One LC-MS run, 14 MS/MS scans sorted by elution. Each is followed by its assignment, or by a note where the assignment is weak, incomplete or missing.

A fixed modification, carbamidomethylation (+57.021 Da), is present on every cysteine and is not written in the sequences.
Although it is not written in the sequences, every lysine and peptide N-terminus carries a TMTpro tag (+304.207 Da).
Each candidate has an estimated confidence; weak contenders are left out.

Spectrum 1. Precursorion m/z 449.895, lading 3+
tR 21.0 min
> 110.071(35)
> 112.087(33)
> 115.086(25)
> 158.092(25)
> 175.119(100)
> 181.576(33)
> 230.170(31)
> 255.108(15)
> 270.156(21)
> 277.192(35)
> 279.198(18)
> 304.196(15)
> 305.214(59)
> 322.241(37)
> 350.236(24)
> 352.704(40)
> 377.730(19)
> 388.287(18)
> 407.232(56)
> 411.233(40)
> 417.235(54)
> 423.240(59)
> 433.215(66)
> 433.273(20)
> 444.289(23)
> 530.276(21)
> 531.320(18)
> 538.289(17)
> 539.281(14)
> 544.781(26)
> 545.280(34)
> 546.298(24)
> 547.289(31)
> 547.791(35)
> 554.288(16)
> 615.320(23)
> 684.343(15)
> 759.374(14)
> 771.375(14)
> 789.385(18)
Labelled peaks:
175.119	y(1)
433.215	y(4)
546.298	y(5)
158.092	y(1)-NH3
615.320	y(6)-H3PO4
789.385	y(8)-H3PO4
531.320	b(2)-NH3
352.704	b(4)-H3PO4²⁺
538.289	b(8)-H3PO4²⁺
417.235	prec-H3PO4³⁺
112.087	immonium R-NH3
305.214	tag ion
Peptide candidates:
  RSSS[+79.9663]LGSNR - 0.95
Modified residues: phosphorylation on S4; Taxon: Mus musculus; Observed mass: 1346.663 Da

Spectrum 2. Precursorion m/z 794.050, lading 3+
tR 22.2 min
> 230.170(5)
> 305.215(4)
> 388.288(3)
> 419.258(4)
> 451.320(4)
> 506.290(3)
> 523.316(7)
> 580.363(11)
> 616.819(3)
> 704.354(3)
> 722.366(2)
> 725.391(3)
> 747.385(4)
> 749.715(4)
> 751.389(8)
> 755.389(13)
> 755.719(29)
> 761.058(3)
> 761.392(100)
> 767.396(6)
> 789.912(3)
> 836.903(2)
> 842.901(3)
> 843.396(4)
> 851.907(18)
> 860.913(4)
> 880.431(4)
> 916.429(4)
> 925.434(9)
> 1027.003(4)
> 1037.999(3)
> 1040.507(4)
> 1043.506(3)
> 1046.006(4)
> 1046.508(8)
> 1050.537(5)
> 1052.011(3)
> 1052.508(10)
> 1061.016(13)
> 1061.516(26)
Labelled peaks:
451.320	y(1)
580.363	y(2)
1050.537	y(7)
725.391	y(10)²⁺
789.912	y(11)²⁺
419.258	b(1)
506.290	b(2)
704.354	b(4)-H3PO4
616.819	b(8)-H3PO4²⁺
722.366	b(10)-H3PO4²⁺
851.907	b(13)-H3PO4²⁺
916.429	b(14)-H3PO4²⁺
761.392	prec-H3PO4³⁺
305.215	tag ion
Peptide candidates:
  NSS[+79.9663]EERSRPNSGDEK - 0.85
  NS[+79.9663]SEERSRPNSGDEK - 0.10
Localization is not certain.
Modified residues: phosphorylation on S3; Taxon: Mus musculus; Observed mass: 2379.128 Da

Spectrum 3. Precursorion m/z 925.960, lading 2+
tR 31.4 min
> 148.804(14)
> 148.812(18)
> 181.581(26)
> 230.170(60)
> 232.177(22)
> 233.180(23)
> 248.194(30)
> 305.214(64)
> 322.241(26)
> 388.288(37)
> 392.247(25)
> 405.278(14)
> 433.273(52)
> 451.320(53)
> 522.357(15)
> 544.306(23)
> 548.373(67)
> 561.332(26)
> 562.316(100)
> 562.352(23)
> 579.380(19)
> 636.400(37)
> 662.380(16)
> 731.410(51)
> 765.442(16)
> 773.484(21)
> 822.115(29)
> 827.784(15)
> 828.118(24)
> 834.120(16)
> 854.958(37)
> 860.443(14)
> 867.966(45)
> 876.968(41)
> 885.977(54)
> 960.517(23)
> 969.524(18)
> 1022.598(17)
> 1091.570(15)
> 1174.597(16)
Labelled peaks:
451.320	y(1)
522.357	y(2)
579.380	y(3)
636.400	y(4)
765.442	y(5)
433.273	b(1)
561.332	b(2)
662.380	b(3)
562.352	y(3)-NH3
1091.570	y(8)-H3PO4
544.306	b(2)-NH3
860.443	b(5)-H3PO4
405.278	a(1)
876.968	prec-H3PO4²⁺
305.214	tag ion
Peptide candidates:
  QQTS[+79.9663]EQEGGAK - 0.99
Modified residues: phosphorylation on S4; Taxon: Mus musculus; Observed mass: 1849.905 Da

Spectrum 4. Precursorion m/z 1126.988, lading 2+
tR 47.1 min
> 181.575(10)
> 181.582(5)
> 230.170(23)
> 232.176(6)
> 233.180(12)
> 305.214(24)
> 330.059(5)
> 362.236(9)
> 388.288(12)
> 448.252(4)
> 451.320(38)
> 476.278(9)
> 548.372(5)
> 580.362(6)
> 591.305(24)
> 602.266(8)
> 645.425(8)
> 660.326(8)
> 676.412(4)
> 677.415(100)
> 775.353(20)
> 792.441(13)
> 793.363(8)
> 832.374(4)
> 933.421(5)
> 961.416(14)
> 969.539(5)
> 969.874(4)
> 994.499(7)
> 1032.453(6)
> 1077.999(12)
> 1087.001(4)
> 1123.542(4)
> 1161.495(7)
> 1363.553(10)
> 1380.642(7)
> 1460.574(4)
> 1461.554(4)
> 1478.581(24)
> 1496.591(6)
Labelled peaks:
451.320	y(1)
580.362	y(2)
677.415	y(3)
792.441	y(4)
994.499	y(6)
1123.542	y(7)
1380.642	y(10)
362.236	b(1)
476.278	b(2)
591.305	b(3)
660.326	b(4)-H3PO4
775.353	b(5)-H3PO4
832.374	b(6)-H3PO4
961.416	b(7)-H3PO4
1032.453	b(8)-H3PO4
1161.495	b(9)-H3PO4
1363.553	b(11)-H3PO4
1478.581	b(12)-H3PO4
1077.999	prec-H3PO4²⁺
305.214	tag ion
Peptide candidates:
  GNDS[+79.9663]DGEAESDDPEK - 0.99
Modified residues: phosphorylation on S4; Taxon: Mus musculus; Observed mass: 2251.961 Da

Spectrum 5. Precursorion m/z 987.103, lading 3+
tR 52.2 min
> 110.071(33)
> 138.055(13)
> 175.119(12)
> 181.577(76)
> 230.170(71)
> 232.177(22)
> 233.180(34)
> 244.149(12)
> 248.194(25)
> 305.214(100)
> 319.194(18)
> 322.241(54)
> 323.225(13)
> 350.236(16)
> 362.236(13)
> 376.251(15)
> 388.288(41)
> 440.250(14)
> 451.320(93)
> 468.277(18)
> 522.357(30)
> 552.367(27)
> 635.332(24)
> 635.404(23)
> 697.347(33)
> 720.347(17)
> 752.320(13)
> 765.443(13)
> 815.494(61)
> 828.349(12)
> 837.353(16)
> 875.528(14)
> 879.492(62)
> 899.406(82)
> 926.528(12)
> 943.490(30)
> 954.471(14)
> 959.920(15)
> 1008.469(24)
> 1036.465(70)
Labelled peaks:
451.320	y(1)
552.367	y(2)
943.490	y(5)
468.277	b(1)
697.347	b(4)
899.406	b(6)
1036.465	b(7)
635.404	y(3)-CH4SO
879.492	y(5)-CH4SO
752.320	b(12)-H3PO4²⁺
959.920	b(16)-H3PO4²⁺
1008.469	a(7)
110.071	immonium H
305.214	tag ion
Peptide candidates:
  YGGDSDHPS[+79.9663]DGETSVQPM[+15.9949]M[+15.9949]TK - 0.75
  YGGDSDHPSDGETS[+79.9663]VQPM[+15.9949]M[+15.9949]TK - 0.10
  something else - 0.15
Localization is not certain.
Taxon: Mus musculus; Observed mass: 2958.287 Da

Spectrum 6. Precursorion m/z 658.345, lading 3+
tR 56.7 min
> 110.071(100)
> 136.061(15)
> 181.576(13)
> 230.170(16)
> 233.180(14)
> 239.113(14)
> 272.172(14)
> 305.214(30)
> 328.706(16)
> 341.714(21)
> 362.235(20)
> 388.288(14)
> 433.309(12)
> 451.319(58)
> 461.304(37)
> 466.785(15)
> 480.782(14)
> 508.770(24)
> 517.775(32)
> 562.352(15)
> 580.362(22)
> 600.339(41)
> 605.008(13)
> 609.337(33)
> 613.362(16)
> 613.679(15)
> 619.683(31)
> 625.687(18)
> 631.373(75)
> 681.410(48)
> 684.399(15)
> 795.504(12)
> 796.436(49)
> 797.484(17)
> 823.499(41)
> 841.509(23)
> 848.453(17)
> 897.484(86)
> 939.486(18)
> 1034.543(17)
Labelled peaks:
451.319	y(1)
580.362	y(2)
681.410	y(3)
796.436	y(4)
897.484	y(5)
1034.543	y(6)
517.775	y(6)²⁺
362.235	b(1)
461.304	b(2)
562.352	b(3)
939.486	b(6)
508.770	y(6)-H2O²⁺
631.373	b(4)-H3PO4
841.509	b(6)-H3PO4
433.309	a(2)
625.687	prec-H3PO4³⁺
239.113	internal HT
110.071	immonium H
305.214	tag ion
Peptide candidates:
  GVTS[+79.9663]PLHTDTEK - 0.98
Modified residues: phosphorylation on S4; Taxon: Mus musculus; Observed mass: 1972.013 Da

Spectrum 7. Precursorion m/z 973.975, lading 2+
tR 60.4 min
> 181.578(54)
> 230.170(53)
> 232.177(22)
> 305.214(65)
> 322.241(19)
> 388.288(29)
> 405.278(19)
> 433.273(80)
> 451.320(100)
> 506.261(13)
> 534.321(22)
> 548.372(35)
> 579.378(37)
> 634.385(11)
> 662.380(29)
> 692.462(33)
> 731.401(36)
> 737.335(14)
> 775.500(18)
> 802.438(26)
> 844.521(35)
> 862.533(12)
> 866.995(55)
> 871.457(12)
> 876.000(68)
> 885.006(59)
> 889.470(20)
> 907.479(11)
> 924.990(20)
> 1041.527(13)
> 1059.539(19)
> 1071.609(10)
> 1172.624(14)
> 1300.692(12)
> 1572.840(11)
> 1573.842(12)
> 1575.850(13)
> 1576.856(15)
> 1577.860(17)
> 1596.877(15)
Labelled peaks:
451.320	y(1)
579.378	y(2)
692.462	y(3)
433.273	b(1)
534.321	b(2)
662.380	b(3)
775.500	y(4)-H3PO4
862.533	y(5)-H3PO4
731.401	b(4)-H3PO4
802.438	b(5)-H3PO4
889.470	b(6)-H3PO4
405.278	a(1)
634.385	a(3)
924.990	prec-H3PO4²⁺
305.214	tag ion
Peptide candidates:
  QTQS[+79.9663]ASST[+79.9663]LQK - 0.55
  QTQSAS[+79.9663]ST[+79.9663]LQK - 0.20
  QTQSASS[+79.9663]T[+79.9663]LQK - 0.05
  QTQS[+79.9663]ASS[+79.9663]TLQK - 0.05
Localization is not certain.
Taxon: Mus musculus; Observed mass: 1945.935 Da

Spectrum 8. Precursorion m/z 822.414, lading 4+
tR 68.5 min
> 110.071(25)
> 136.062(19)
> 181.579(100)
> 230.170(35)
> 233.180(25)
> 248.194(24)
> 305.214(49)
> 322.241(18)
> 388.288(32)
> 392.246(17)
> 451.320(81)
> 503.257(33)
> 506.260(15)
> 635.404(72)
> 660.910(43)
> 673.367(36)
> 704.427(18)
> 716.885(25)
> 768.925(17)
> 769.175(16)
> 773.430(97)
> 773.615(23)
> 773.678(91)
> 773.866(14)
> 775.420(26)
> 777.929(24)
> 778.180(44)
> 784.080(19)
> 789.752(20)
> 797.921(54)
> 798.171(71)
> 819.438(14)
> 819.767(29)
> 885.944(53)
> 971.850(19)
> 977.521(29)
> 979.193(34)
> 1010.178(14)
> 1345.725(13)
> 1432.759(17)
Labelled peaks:
451.320	y(1)
635.404	y(3)
392.246	b(1)
1345.725	b(9)
673.367	b(9)²⁺
1432.759	b(10)
716.885	b(10)²⁺
704.427	y(4)-H3PO4
660.910	y(7)-H3PO4²⁺
885.944	b(14)-H3PO4²⁺
797.921	prec-H3PO4⁴⁺
305.214	tag ion
798.171	prec-H3PO4⁴⁺ 13C
Peptide candidates:
  SPERTEEVLSPDGS[+79.9663]PSKS[+79.9663]PSK - 0.85
  something else - 0.15
Modified residues: phosphorylation on S14 and phosphorylation on S18; Taxon: Mus musculus; Observed mass: 3285.627 Da

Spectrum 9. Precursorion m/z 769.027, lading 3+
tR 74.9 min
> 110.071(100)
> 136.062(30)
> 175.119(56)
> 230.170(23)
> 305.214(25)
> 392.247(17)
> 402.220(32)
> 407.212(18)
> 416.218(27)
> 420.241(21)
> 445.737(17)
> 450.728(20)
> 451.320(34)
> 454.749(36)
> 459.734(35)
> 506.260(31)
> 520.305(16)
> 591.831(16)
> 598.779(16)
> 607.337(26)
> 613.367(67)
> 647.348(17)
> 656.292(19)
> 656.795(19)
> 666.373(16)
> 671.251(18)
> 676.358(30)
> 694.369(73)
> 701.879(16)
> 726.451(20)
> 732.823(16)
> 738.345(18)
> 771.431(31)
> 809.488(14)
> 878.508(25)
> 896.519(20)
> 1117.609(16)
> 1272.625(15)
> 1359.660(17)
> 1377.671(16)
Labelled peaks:
175.119	y(1)
613.367	y(5)
726.451	y(6)
392.247	b(1)
520.305	b(2)
607.337	b(3)
694.369	b(4)
416.218	b(5)²⁺
459.734	b(6)²⁺
598.779	b(8)²⁺
656.292	b(9)²⁺
809.488	y(7)-H3PO4
896.519	y(8)-H3PO4
676.358	b(4)-H2O
407.212	b(5)-H2O²⁺
450.728	b(6)-H2O²⁺
666.373	a(4)
110.071	immonium H
305.214	tag ion
656.795	b(9)²⁺ 13C
Peptide candidates:
  SQSSHSYDDST[+79.9663]LPLIDR - 0.85
  SQSSHSYDDS[+79.9663]TLPLIDR - 0.15
Localization is not certain.
Modified residues: phosphorylation on T11; Taxon: Mus musculus; Observed mass: 2304.059 Da

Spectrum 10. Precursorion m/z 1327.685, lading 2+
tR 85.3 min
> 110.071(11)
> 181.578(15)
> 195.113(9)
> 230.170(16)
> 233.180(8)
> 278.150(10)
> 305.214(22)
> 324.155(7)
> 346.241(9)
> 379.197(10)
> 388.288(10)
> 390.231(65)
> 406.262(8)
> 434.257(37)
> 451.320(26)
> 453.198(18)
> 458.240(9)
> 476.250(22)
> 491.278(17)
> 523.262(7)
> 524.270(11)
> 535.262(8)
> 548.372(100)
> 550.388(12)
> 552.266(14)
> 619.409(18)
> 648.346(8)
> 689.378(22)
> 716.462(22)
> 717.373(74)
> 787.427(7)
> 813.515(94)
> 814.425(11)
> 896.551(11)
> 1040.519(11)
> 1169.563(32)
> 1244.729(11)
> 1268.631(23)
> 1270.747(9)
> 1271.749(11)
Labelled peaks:
451.320	y(1)
548.372	y(2)
619.409	y(3)
716.462	y(4)
813.515	y(5)
434.257	b(1)
491.278	b(2)
717.373	b(4)
814.425	b(5)
1040.519	b(7)
1169.563	b(8)
1268.631	b(9)
896.551	y(6)-H3PO4
406.262	a(1)
689.378	a(4)
195.113	internal PP
324.155	internal PEP
453.198	internal EPPE
552.266	internal PPEEV
305.214	tag ion
Peptide candidates:
  EGPEPPEEVPPPTT[+79.9663]PPAPK - 0.95
Modified residues: phosphorylation on T14; Taxon: Mus musculus; Observed mass: 2653.355 Da

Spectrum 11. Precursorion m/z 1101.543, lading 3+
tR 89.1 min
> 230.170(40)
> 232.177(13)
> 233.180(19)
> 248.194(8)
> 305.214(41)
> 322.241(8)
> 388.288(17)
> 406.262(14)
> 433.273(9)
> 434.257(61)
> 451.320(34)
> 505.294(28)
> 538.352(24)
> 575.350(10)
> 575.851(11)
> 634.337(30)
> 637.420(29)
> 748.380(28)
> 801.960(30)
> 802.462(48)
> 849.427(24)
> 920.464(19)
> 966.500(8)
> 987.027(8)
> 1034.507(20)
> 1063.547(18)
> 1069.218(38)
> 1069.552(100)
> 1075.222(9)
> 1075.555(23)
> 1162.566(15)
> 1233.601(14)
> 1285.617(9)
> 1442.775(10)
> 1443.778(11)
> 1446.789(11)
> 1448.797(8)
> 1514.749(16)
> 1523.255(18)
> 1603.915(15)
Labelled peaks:
451.320	y(1)
538.352	y(2)
637.420	y(3)
575.350	y(7)²⁺
801.960	y(11)²⁺
434.257	b(1)
505.294	b(2)
634.337	b(3)
748.380	b(4)
849.427	b(5)
920.464	b(6)
1034.507	b(7)
1162.566	b(8)
1233.601	b(9)
406.262	a(1)
305.214	tag ion
575.851	y(7)²⁺ 13C
802.462	y(11)²⁺ 13C
Peptide candidates:
  EAENTANQAGNES[+79.9663]PVQELRQDVSK - 0.99
Modified residues: phosphorylation on S13; Taxon: Mus musculus; Observed mass: 3301.607 Da

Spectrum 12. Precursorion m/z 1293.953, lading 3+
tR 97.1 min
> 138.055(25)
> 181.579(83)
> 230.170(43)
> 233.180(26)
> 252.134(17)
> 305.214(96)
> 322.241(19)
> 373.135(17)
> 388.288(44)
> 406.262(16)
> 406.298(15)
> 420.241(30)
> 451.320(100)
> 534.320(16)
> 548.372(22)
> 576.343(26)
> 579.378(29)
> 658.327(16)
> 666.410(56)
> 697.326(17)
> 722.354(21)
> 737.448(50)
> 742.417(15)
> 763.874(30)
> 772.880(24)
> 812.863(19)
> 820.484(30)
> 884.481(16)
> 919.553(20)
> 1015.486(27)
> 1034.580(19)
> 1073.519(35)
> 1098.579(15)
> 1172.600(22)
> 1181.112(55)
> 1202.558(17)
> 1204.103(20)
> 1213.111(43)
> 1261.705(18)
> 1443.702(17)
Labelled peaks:
451.320	y(1)
579.378	y(2)
666.410	y(3)
737.448	y(4)
884.481	y(5)
1098.579	y(7)
420.241	b(1)
576.343	b(2)
820.484	y(5)-CH4SO
919.553	y(6)-CH4SO
1034.580	y(7)-CH4SO
1261.705	y(10)-CH4SO
742.417	b(4)-H3PO4
1073.519	b(7)-H3PO4
1202.558	b(8)-H3PO4
658.327	b(9)-H3PO4²⁺
1443.702	b(10)-H3PO4
722.354	b(10)-H3PO4²⁺
772.880	b(11)-H3PO4²⁺
812.863	b(11)-H2O²⁺
1015.486	b(15)-H3PO4²⁺
373.135	internal QED
305.214	tag ion
Peptide candidates:
  DRPS[+79.9663]ESDELQTIQEDPTAASGGLDVM[+15.9949]ASQK - 0.65
  DRPSES[+79.9663]DELQTIQEDPTAASGGLDVM[+15.9949]ASQK - 0.30
Localization is not certain.
Taxon: Mus musculus; Observed mass: 3878.837 Da

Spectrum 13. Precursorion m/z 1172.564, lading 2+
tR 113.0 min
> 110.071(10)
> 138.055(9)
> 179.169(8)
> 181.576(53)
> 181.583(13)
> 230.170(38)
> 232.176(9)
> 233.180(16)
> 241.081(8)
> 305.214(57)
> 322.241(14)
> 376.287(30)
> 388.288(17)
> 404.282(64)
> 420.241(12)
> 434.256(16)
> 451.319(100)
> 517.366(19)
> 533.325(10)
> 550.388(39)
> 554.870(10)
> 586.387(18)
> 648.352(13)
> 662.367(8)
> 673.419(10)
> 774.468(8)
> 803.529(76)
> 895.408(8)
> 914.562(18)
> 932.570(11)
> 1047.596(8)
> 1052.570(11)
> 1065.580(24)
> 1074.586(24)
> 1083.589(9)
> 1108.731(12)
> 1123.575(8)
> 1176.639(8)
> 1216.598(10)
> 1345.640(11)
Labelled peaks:
451.319	y(1)
550.388	y(2)
803.529	y(5)
932.570	y(6)
1047.596	y(7)
1176.639	y(8)
404.282	b(1)
517.366	b(2)
914.562	y(6)-H2O
586.387	b(3)-H3PO4
673.419	b(4)-H3PO4
774.468	b(5)-H3PO4
376.287	a(1)
1123.575	prec-H3PO4²⁺
305.214	tag ion
Peptide candidates:
  VLS[+79.9663]STS[+79.9663]EEDEPGVVK - 0.70
  VLSS[+79.9663]TS[+79.9663]EEDEPGVVK - 0.15
  VLSST[+79.9663]S[+79.9663]EEDEPGVVK - 0.05
Localization is not certain.
Taxon: Mus musculus; Observed mass: 2343.113 Da

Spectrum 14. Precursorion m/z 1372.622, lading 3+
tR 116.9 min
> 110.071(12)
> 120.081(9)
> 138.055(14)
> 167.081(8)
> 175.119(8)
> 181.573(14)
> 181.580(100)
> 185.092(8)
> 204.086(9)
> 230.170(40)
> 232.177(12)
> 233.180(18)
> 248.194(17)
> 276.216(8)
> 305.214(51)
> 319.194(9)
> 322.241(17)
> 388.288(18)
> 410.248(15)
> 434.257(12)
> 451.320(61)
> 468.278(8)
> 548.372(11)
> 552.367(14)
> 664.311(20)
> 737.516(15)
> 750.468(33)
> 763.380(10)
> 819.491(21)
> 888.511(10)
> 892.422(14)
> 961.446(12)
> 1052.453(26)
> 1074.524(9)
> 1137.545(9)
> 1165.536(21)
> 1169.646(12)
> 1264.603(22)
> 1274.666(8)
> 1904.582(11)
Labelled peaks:
451.320	y(1)
552.367	y(2)
750.468	y(4)
434.257	b(1)
664.311	b(3)
763.380	b(4)
892.422	b(5)
1052.453	b(6)
1165.536	b(7)
1264.603	b(8)
819.491	y(5)-H3PO4
410.248	y(5)-H3PO4²⁺
1137.545	a(7)
305.214	tag ion
Peptide candidates:
  EDDVECIVNQDELAM[+15.9949]NYQEQSPSPSS[+79.9663]PTTK - 0.90
Modified residues: oxidation on M15 and phosphorylation on S26; Taxon: Mus musculus; Observed mass: 4114.844 Da

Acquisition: Organism: Mus musculus. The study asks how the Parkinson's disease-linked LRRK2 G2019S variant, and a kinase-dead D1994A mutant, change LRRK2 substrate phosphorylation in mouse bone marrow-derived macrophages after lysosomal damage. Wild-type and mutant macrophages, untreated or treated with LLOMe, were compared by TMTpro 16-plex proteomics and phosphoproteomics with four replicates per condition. Sample details: material: bone marrow-derived macrophages. Digestion enzyme: trypsin. Run on Orbitrap Eclipse, fragmented with HCD.